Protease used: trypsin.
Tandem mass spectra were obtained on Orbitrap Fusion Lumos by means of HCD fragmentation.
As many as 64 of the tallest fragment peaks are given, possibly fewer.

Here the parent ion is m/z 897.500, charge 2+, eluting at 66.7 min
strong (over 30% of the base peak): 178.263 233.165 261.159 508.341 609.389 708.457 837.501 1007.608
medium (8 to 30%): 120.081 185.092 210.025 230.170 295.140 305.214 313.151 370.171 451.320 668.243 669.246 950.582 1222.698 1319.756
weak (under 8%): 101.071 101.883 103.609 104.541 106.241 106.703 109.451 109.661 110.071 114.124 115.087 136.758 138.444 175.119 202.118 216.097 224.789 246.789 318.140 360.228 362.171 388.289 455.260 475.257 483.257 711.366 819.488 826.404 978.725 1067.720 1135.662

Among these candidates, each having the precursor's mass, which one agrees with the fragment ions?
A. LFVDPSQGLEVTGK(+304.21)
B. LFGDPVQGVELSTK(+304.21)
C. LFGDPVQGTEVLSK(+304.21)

A, LFVDPSQGLEVTGK(+304.21).

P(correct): 99%
Fragment assignments:
  101.071 Imm-Q
  120.081 Imm-F
  185.092 PS internal
  216.097 SQ internal
  233.165 a2
  261.159 b2
  295.140 PSQ-H2O internal
  305.214 tag ion
  313.151 PSQ internal
  360.228 b3
  362.171 FVD internal
  370.171 PSQG internal
  451.320 y1
  475.257 b4
  483.257 PSQGL internal
  508.341 y2
  609.389 y3
  708.457 y4
  819.488 y5-H2O
  826.404 b8-H2O
  837.501 y5
  950.582 y6
  1007.608 y7
  1135.662 y8
  1222.698 y9
  1319.756 y10